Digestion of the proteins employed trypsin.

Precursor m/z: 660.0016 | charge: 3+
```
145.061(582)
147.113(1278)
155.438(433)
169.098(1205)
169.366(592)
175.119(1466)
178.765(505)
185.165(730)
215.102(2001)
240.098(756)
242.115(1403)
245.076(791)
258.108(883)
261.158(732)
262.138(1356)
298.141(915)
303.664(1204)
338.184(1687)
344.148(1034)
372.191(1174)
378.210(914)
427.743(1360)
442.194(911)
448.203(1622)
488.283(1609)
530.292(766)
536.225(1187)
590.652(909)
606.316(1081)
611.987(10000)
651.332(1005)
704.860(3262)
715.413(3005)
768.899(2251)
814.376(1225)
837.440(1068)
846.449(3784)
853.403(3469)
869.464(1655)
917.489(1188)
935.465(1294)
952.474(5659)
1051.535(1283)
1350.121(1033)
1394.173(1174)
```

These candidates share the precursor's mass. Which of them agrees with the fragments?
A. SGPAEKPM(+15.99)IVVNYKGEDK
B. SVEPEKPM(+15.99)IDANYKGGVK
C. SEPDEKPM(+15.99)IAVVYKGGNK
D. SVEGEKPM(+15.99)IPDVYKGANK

It's A: SGPAEKPM(+15.99)IVVNYKGEDK.

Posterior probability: 99%
Marked peaks: y1 = 147.113 | y2 = 262.138 | y4 = 448.203 | y7 = 853.403 | y8 = 952.474 | y9 = 1051.535 | y12(2+) = 704.860 | y13(2+) = 768.899 | y16(3+) = 611.987 | b2 = 145.061 | b3 = 242.115 | b5 = 442.194 | b8 = 814.376 | int. PAE = 298.141